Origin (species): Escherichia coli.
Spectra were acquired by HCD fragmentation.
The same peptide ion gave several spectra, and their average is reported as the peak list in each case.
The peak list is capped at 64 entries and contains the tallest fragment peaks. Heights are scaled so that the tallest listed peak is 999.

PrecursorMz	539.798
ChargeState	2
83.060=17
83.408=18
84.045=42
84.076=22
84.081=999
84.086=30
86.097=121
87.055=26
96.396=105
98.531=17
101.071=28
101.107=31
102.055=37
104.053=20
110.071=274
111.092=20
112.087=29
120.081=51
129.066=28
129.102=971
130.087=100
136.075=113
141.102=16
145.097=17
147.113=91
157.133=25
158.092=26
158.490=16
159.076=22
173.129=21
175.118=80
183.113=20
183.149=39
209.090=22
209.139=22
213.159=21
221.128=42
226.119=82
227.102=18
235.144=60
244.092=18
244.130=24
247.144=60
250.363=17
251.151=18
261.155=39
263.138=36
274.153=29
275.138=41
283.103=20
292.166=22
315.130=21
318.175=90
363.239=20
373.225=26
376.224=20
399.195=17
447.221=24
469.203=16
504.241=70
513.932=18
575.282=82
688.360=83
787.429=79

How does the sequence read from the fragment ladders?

A precursor at m/z 539.798 with charge 2+ means a neutral mass of 1077.581 Da.

Series: y; read from: C-terminus; start: water plus a proton (19.018):
y1 147.113: +128.095 = K
y2 261.155: +114.042 = N
y3 318.175: +57.020 = G
y4 447.221: +129.046 = E
y5 504.241: +57.020 = G
y6 575.282: +71.041 = A
y7 688.360: +113.078 = L/I
y8 787.429: +99.069 = V
From the last y ion up to MH+: 291.16 = a gap that fits K + Y (order open)

That gives <291.16>VLAGEGNK; these steps do not settle the rest. Read L as L or I.

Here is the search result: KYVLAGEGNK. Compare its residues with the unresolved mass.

Gap 291.16 -> KY (291.158)
The whole peptide comes to 1077.582 Da, against 1077.581 measured.

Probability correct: 99%
Interpreted peaks: y(1)+ at 147.113 | y(2)+ at 261.155 | y(3)+ at 318.175 | y(4)+ at 447.221 | y(5)+ at 504.241 | y(6)+ at 575.282 | y(7)+ at 688.360 | y(8)+ at 787.429 | b(2)+ at 292.166 | y(1)-H2O+ at 129.102 | y(1)-NH3+ at 130.087 | y(2)-NH3+ at 244.130 | b(2)-H2O+ at 274.153 | b(2)-NH3+ at 275.138 | b(3)-H2O+ at 373.225 | a(1)+ at 101.107 | a(3)+ at 363.239 | internal-GEG at 244.092 | internal-AGEG at 315.130 | internal-YVL at 376.224 | Imm-E-H2O at 84.045 | Imm-K-NH3 at 84.081 | Imm-L/I at 86.097 | Imm-N at 87.055 | Imm-E at 102.055 | Imm-Y at 136.075